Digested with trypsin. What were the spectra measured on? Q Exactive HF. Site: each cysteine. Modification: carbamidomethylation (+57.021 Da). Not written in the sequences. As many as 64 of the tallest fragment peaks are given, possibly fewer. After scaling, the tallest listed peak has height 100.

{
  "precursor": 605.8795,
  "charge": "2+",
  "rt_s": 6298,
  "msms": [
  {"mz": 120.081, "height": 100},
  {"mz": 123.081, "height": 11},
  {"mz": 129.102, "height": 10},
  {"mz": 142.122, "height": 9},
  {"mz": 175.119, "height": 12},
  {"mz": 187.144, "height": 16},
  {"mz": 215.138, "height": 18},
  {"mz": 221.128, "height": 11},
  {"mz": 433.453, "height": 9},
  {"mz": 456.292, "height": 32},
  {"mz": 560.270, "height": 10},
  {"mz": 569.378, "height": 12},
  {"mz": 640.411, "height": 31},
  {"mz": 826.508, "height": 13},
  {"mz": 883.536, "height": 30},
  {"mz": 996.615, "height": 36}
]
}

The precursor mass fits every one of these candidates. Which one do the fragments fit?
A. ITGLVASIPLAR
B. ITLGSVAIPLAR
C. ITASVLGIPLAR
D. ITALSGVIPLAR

B
The b and y ions that match come to 6 for A, 8 for B, 5 for C and 5 for D.

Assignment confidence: near certain
Peak assignments:
  175.119 y1
  187.144 a2
  215.138 b2
  456.292 y4
  569.378 y5
  640.411 y6
  826.508 y8
  883.536 y9
  996.615 y10